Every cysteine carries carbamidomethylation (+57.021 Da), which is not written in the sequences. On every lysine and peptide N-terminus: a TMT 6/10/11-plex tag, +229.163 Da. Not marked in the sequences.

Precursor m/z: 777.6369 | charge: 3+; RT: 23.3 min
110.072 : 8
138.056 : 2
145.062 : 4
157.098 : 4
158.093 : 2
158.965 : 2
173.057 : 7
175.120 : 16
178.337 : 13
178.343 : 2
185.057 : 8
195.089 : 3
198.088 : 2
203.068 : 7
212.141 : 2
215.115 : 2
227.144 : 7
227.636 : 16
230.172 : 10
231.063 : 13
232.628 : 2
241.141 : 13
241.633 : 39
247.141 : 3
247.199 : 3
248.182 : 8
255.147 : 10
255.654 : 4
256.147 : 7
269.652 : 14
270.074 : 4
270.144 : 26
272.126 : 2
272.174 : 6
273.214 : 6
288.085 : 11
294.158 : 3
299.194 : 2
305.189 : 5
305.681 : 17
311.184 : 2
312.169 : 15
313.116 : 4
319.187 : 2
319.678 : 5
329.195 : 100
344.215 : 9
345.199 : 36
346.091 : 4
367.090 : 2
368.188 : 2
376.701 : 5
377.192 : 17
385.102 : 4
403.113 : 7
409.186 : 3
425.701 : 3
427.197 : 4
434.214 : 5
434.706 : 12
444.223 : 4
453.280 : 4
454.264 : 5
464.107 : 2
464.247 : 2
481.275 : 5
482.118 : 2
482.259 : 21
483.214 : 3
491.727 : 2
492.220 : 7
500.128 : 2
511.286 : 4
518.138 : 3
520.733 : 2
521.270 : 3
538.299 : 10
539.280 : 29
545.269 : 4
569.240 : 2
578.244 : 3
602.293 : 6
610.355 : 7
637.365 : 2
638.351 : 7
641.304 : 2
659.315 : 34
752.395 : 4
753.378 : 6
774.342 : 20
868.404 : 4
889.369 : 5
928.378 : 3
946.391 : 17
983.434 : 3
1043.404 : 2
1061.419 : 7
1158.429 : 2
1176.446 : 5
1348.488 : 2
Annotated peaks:
y1+ +R: 175.120
y2+ +P: 272.174
y3+ +G: 329.195
y4+ +D: 444.223
y5+ +T: 545.269
y6+ +G: 602.293
y7+ +G: 659.315
y8+ +D: 774.342
y9+ +D: 889.369
y10+ +G: 946.391
y11+ +D: 1061.419
y12+ +D: 1176.446
y14+ +GD: 1348.488
b1+ +N[Deamidated]: 345.199
b2+ +H: 482.259
b2++: 241.633
b3+ +G: 539.280
b3++: 270.144
b4+ +V: 638.351
b4++: 319.678
b5+ +D: 753.378
b5++: 377.192
b6+ +D: 868.404
b6++: 434.706
b7+ +D: 983.434
b7++: 492.220
b8++ +G: 520.733
b9++ +D: 578.244
y1-NH3+: 158.093
y2-NH3+: 255.147
y3-H2O+: 311.184
y3-NH3+: 312.169
y4-NH3+: 427.197
y7-H2O+: 641.304
y10-H2O+: 928.378
y11-H2O+: 1043.404
y12-H2O+: 1158.429
b2-H2O+: 464.247
b2-H2O++: 232.628
b3-H2O+: 521.270
b5-H2O++: 368.188
b6-H2O++: 425.701
b7-H2O++: 483.214
b9-H2O++: 569.240
a2+: 454.264
a3+: 511.286
a4+: 610.355
int(DG-CO): 145.062
int(GV): 157.098
int(DG): 173.057
int(HG): 195.089
int(DD-CO): 203.068
int(DD): 231.063
int(GVD): 272.126
int(DDG): 288.085
int(HGV): 294.158
int(DDD): 346.091
int(DDDG): 403.113
int(HGVD): 409.186
immonium H: 110.072
whole tag: 230.172
Rank 1: N[Deamidated]HGVDDDGDDDGDDGGTDGPR (95%)
PTMs: deamidation on N1; Elemental formula: C86[13C]4H132N27[15N]O45; Monoisotopic mass: 2329.9006 Da; Precursor mass error: -5.0 ppm; Bond coverage: 20 of 20; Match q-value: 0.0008; From protein: SPARC-like protein 1 (SPARCL1, Q14515); Protein positions: 334-354; Protein's organism: Homo sapiens; Residues the ladder does not order: none

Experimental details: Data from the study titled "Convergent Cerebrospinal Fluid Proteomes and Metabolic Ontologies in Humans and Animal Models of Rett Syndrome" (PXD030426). The study covers Homo sapiens and Rattus norvegicus. The protein sample was treated with trypsin for digestion. Peptides were fragmented with HCD and the spectra were recorded on Orbitrap Fusion Lumos.